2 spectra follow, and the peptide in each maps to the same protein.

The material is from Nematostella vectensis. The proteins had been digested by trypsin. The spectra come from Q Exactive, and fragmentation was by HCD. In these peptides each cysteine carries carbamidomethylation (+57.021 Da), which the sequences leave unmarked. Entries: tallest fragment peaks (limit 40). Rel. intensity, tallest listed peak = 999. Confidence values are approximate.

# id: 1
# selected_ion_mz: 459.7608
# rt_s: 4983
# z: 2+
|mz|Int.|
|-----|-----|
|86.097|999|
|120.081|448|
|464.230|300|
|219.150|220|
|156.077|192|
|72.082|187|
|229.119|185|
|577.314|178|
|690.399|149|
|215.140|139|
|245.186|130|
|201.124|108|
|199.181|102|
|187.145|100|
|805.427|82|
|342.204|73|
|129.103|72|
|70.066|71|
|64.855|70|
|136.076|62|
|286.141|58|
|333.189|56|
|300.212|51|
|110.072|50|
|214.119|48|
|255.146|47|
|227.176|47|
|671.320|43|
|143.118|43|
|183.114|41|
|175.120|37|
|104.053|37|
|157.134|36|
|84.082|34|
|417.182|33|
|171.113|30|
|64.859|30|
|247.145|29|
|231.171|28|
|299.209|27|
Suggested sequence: LDLIMTGR
Confidence: firm, 99%
Could also be: none close
Peak labels: 175.12 (y1), 333.19 (y3), 464.23 (y4), 577.31 (y5), 690.40 (y6), 805.43 (y7), 229.12 (b2), 342.20 (b3), 201.12 (a2), 199.18 (int(LI-CO)), 227.18 (int(LI)), 86.10 (imm. L/I), 104.05 (imm. M)

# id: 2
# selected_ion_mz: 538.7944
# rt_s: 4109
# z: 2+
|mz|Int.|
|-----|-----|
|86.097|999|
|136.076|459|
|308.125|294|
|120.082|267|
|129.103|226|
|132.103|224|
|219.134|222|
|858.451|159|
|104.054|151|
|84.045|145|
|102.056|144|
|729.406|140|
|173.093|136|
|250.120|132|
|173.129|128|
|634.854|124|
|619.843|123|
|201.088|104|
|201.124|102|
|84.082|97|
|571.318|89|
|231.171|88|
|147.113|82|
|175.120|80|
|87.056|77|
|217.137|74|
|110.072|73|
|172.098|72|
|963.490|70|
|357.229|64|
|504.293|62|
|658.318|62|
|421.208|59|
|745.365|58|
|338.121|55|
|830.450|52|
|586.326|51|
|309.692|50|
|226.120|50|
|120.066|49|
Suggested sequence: ISRFPQESL
Confidence: firm, 99%
Could also be: none close
Peak labels: 132.10 (y1), 219.13 (y2), 963.49 (y8), 201.12 (b2), 357.23 (b3), 504.29 (b4), 729.41 (b6), 858.45 (b7), 173.13 (a2), 830.45 (a7), 226.12 (int(PQ)), 84.05 (imm. E-H2O), 86.10 (imm. L/I), 102.06 (imm. E), 120.08 (imm. F)

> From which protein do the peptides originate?
Uncharacterized protein (NEMVEDRAFT_v1g175175, A7SWZ6).

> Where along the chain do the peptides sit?
LDLIMTGR (186-193), ISRFPQESL (226-234).

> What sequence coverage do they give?
Covered residues: 17/291 (6%).